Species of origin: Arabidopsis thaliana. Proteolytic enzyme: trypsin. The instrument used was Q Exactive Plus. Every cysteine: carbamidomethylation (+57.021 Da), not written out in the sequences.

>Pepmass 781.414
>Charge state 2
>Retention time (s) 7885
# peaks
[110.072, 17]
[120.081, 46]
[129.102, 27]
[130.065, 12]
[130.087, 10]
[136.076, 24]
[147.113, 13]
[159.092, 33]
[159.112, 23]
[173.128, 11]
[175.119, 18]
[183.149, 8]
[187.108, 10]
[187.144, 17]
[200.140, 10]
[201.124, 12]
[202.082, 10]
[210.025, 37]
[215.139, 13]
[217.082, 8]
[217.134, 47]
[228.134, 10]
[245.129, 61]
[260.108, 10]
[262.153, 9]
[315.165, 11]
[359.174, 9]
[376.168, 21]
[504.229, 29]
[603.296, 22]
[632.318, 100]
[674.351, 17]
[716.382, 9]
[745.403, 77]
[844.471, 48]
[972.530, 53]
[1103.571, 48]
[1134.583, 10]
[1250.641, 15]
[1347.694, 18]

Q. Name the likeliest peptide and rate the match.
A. LTPFMQVLPICSR
Reliability: 99%
Next best: none found

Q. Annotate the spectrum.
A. {"175.119": "y1", "262.153": "y2", "632.318": "y5", "745.403": "y6", "844.471": "y7", "972.530": "y8", "1103.571": "y9", "1250.641": "y10", "1347.694": "y11", "674.351": "y11(2+)", "215.139": "b2", "187.144": "a2", "200.140": "internal QV-28", "217.134": "internal PF-28", "228.134": "internal QV", "245.129": "internal PF", "260.108": "internal MQ", "359.174": "internal MQV", "376.168": "internal PFM", "504.229": "internal PFMQ", "603.296": "internal PFMQV", "716.382": "internal PFMQVL", "120.081": "immonium F"}

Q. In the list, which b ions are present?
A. b2.

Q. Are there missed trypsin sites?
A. None were missed.

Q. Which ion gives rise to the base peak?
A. At m/z 632.318: y5, corresponding to the last 5 residues (PICSR), charge 1+.

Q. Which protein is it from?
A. KH domain-containing protein At2g38610 (At2g38610, Q9ZVI3), residues 43 to 55; it is shared, with other genes numbering 1.